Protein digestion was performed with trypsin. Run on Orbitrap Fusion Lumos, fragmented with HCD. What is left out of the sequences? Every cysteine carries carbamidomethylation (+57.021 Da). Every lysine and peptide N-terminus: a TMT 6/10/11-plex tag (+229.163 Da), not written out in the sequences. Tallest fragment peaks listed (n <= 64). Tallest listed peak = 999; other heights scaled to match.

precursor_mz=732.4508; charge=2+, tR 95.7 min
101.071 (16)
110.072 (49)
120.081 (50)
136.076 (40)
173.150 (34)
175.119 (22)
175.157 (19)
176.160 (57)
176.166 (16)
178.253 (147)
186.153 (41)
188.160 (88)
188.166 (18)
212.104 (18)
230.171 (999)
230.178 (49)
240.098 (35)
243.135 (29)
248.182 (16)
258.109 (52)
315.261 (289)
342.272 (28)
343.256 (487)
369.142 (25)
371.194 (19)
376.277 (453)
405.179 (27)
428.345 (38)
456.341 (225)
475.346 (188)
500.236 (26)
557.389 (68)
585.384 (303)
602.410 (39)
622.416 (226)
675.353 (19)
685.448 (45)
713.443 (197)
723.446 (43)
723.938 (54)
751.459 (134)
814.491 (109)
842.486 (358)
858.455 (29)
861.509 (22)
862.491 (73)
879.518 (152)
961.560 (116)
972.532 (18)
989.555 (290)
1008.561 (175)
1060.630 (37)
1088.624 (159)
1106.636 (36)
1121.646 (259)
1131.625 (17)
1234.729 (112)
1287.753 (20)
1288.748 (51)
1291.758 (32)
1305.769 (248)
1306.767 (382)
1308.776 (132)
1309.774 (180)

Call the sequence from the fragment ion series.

The precursor at m/z 732.4508, charge 2+, has a neutral mass of 1462.887 Da.

Reading from the C-terminal end, the y series starts at water plus a proton (19.018):
y1 376.277: +357.259 = K(+229.16)
y2 475.346: +99.069 = V
y3 622.416: +147.070 = F
y4 751.459: +129.043 = E
y5 879.518: +128.059 = Q
y6 1008.561: +129.043 = E
y7 1121.646: +113.085 = L/I
Last y ion to whole peptide (MH+): 342.25 = L/I with the terminal +229.16

Start at 1.007 (a proton) and follow the b series from the N-terminus:
b1 343.256: +342.249 = L/I with the terminal +229.16
b2 456.341: +113.085 = L/I
b3 585.384: +129.043 = E
b4 713.443: +128.059 = Q
b5 842.486: +129.043 = E
b6 989.555: +147.069 = F
b7 1088.624: +99.069 = V
Step from the last b ion to MH+ less water: 357.26 = K(+229.16)

The match is LLEQEFVK (calculated mass 1462.880 Da). Note that the steps do not separate L from I.

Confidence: very high
Peak identities:
- imm. Q, 101.071
- imm. F, 120.081
- whole tag, 230.171
- EQ-H2O internal, 240.098
- LE internal, 243.135
- EQ internal, 258.109
- a1, 315.261
- b1, 343.256
- LEQ internal, 371.194
- y1, 376.277
- QEF internal, 405.179
- a2, 428.345
- b2, 456.341
- y2, 475.346
- LEQE internal, 500.236
- a3, 557.389
- b3, 585.384
- y3, 622.416
- a4, 685.448
- b4, 713.443
- p-H2O++, 723.446
- p-NH3++, 723.938
- y4, 751.459
- a5, 814.491
- b5, 842.486
- y5-H2O, 861.509
- y5-NH3, 862.491
- y5, 879.518
- a6, 961.560
- b6-NH3, 972.532
- b6, 989.555
- y6, 1008.561
- a7, 1060.630
- b7, 1088.624
- y7, 1121.646